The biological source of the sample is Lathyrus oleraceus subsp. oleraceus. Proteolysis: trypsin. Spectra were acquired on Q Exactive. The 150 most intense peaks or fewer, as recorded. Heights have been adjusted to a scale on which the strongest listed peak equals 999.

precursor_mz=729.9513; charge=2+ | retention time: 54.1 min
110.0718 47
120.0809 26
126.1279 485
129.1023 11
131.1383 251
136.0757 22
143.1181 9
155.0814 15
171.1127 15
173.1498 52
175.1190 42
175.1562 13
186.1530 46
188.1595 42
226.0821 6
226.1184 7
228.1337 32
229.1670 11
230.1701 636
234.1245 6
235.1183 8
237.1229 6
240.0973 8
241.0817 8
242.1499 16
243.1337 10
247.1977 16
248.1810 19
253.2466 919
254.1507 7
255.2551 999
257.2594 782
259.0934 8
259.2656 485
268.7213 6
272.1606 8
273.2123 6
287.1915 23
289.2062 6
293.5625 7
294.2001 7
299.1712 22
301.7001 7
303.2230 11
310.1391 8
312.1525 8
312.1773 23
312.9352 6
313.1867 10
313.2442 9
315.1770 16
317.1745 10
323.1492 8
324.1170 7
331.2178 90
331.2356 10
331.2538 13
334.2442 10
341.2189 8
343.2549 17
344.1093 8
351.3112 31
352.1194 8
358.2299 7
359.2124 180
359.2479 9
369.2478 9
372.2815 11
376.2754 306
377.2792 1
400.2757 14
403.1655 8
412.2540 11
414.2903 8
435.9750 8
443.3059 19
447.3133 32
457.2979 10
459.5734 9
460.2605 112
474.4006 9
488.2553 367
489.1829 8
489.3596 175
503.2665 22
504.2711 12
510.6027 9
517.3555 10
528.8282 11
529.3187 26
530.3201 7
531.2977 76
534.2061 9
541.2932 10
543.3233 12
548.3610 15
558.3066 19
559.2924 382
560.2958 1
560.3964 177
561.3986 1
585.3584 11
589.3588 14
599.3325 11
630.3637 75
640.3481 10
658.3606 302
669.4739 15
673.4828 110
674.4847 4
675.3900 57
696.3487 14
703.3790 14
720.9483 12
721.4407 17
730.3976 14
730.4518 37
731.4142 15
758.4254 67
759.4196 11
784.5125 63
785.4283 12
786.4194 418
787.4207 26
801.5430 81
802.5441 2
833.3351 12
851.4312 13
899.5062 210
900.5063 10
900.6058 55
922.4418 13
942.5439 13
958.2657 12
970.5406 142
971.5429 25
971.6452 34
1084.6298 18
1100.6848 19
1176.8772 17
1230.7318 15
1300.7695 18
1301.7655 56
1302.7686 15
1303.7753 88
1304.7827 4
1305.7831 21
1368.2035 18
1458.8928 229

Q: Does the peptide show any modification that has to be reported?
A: Yes, list a TMT 6/10/11-plex tag on the N-terminus and a TMT 6/10/11-plex tag on K9.

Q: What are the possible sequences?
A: (+229.16)-EEAVQLALK(+229.16)
Assignment confidence: confident

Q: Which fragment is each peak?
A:
ion	m/z
y(1) +K(+229.16)	376.28
y(2) +L	489.36
y(3) +A	560.40
y(4) +L	673.48
y(5) +Q	801.54
y(6) +V	900.61
y(7) +A	971.65
y(8) +E	1100.68
b(1) +(+229.16)-E	359.21
b(2) +E	488.26
b(3) +A	559.29
b(4) +V	658.36
b(5) +Q	786.42
b(6) +L	899.51
b(7) +A	970.54
y(1)-17	359.25
y(5)-17	784.51
b(4)-18	640.35
a(1)	331.22
a(2)	460.26
a(3)	531.30
a(4)	630.36
a(5)	758.43
a(7)	942.54
precursor-18(2+)	720.95
precursor-17(2+)	721.44
precursor	1458.89
int. AVQ	299.17
int. QLA	313.19
int. VQL	341.22
int. AVQL	412.25
whole tag	230.17
tag reporter	126.13
tag reporter	131.14
y(1) 13C	377.28
b(3) 13C	560.30
y(3) 13C	561.40
y(4) 13C	674.48
b(5) 13C	787.42
y(5) 13C	802.54
b(6) 13C	900.51
b(7) 13C	971.54

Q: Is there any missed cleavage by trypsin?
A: Missed sites: 0.